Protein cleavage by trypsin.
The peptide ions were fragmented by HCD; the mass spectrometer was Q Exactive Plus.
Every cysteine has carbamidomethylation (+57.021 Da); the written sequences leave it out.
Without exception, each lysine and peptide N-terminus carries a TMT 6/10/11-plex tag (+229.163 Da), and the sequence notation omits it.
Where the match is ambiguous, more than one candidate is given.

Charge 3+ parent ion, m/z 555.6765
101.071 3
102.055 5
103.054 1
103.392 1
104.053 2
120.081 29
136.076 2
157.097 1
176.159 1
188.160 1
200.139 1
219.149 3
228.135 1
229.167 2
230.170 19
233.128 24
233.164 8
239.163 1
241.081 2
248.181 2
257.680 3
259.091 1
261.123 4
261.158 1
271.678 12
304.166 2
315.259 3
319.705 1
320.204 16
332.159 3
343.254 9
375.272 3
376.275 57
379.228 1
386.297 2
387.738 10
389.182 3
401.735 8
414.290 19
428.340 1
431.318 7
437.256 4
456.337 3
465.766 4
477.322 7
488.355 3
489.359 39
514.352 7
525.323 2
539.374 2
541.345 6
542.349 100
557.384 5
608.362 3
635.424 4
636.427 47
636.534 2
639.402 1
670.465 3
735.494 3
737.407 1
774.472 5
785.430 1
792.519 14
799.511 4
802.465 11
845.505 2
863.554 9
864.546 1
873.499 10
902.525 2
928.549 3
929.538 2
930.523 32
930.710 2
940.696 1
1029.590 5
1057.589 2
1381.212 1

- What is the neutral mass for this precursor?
  It comes to 1664.008 Da, via (m/z − 1.00728) × 3.

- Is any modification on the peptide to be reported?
  No, none.

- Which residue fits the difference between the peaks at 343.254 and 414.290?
  It works out to 71.036, which fits alanine (A) (residue mass 71.037).

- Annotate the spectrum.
  imm(Q) = 101.071, imm(F) = 120.081, imm(Y) = 136.076, GV internal = 157.097, AGV internal = 228.135, intact tag = 230.170, PY-CO internal = 233.128, FL-CO internal = 233.164, PY internal = 261.123, FL internal = 261.158, GVF internal = 304.166, a1 = 315.259, PYA internal = 332.159, b1 = 343.254, y1 = 376.275, a2 = 386.297, QPY internal = 389.182, b2 = 414.290, y2 = 489.359, a3 = 514.352, b3-NH3 = 525.323, b3 = 542.349, y3 = 636.427, b4 = 639.402, y4 = 735.494, a5 = 774.472, y5 = 792.519, b5 = 802.465, a6 = 845.505, y6 = 863.554, b6 = 873.499, a7 = 902.525, b7 = 930.523, b8 = 1029.590

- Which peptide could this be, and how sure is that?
  LAQPYAGVFLK [0.99]
Further peaks fit a co-eluting peptide: LITLEEEMTK/3 at m/z 555.66, with b2 = 456.337, y2 = 477.322, b3 = 557.384, y3 = 608.362, b4 = 670.465, y4 = 737.407, b5 = 799.511, b6 = 928.549, b7 = 1057.589